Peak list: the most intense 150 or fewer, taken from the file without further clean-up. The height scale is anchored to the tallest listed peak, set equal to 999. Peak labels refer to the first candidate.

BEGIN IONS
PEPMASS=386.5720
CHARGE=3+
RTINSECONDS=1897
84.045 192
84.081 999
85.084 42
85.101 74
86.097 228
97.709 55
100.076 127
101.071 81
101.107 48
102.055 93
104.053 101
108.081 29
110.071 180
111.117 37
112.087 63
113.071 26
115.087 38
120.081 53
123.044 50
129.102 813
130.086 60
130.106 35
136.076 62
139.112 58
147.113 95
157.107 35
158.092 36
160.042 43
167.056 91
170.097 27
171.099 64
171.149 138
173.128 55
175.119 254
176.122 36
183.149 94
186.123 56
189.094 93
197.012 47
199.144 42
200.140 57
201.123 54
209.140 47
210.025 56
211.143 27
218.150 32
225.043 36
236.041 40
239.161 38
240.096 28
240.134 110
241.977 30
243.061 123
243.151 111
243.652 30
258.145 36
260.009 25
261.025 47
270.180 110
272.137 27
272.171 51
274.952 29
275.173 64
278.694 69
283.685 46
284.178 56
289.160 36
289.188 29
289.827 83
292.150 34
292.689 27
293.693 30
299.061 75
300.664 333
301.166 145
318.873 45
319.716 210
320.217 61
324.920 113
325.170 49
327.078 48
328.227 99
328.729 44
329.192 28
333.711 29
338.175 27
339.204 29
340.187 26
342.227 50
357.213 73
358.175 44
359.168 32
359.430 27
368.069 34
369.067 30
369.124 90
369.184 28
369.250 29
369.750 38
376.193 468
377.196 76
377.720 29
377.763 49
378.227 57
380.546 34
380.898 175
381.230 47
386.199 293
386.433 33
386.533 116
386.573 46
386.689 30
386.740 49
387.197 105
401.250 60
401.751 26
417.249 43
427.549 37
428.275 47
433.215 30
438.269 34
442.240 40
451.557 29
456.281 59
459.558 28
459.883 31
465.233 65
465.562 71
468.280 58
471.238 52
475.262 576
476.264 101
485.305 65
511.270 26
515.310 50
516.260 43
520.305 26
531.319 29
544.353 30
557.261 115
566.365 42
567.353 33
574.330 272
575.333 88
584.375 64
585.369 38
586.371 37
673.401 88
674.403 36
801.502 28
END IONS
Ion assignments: y1 175.119, y2 289.160, y3 376.193, y4 475.262, y5 574.330, y6 673.401, y7++ 401.250, y9++ 515.310, b3 357.213, b4 485.305, b5 584.375, b5++ 292.689, b6++ 342.227, y1-H2O 157.107, y1-NH3 158.092, y2-NH3 272.137, y3-NH3 359.168, b2-NH3 211.143, b3-H2O 339.204, b3-NH3 340.187, b4-NH3 468.280, b5-H2O 566.365, b5-NH3 567.353, b5-H2O++ 283.685, b5-NH3++ 284.178, b6-NH3++ 333.711, a1 101.107, precursor-NH3+++ 380.898, precursor+++ 386.573, internal VEKV 456.281, E-H2O immonium 84.045, K-NH3 immonium 84.081, E immonium 102.055, R-NH3 immonium 112.087, K-NH3 immonium M+1 85.084, y1 M+1 176.122, y3 M+1 377.196, precursor-NH3+++ M+1 381.230, y7++ M+1 401.751, y4 M+1 476.264, y5 M+1 575.333, y6 M+1 674.403
Rank 1: KVEKVVVSNR
Confidence: confident, 99%
Also possible: none in contention
Modified residues: none; Chemical formula: C50H92N16O15; Monoisotopic mass: 1156.6928 Da; Error: +1.2 ppm; Bond coverage: 8 of 9; Measured neutral mass: 1156.694 Da

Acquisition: Organisms in this study: Homo sapiens and Mus musculus. The protease used was trypsin. Mass spectrometer used: Q Exactive.